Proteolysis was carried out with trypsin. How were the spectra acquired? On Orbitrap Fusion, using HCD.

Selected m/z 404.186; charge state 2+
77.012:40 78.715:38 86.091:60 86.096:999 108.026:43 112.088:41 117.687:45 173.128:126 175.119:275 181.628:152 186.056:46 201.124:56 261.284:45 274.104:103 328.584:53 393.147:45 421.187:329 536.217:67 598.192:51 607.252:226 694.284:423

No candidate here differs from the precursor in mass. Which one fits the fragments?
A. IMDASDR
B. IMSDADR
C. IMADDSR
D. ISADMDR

The answer is D. For the b and y ions, the match counts are 2 for A, 2 for B, 2 for C and 6 for D.

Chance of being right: 0.99
Peak annotations: immonium L/I = 86.096, immonium R-NH3 = 112.088, a2 = 173.128, y1 = 175.119, b2 = 201.124, int(SAD) = 274.104, y3 = 421.187, y4 = 536.217, y5 = 607.252, y6 = 694.284